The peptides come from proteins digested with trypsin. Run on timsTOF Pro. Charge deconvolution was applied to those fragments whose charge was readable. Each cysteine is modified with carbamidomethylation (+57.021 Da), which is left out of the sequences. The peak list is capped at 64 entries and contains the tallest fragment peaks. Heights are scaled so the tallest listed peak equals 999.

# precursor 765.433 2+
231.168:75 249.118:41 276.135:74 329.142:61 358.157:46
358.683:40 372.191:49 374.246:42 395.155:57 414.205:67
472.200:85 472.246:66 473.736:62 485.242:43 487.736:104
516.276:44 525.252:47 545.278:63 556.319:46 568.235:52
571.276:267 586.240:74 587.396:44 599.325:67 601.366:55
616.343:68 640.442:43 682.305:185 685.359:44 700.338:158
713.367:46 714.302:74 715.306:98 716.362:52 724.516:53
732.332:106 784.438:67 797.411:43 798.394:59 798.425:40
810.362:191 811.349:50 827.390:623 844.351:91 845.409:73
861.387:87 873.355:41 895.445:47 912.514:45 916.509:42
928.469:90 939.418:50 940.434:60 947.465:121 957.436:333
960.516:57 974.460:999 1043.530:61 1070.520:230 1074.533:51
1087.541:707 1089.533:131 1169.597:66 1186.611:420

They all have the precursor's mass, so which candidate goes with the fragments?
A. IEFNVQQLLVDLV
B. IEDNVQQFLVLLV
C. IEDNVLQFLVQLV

Answer: B
Matched b and y ions per candidate: 1 for A, 8 for B and 4 for C.

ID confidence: secure, 99%
Matched peaks:
mz,ion
231.168,y2
276.135,internal QF
358.157,b3
472.200,b4
571.276,b5
682.305,b6-NH3
810.362,b7-NH3
827.390,b7
957.436,b8-NH3
974.460,b8
1070.520,b9-NH3
1087.541,b9
1169.597,b10-NH3
1186.611,b10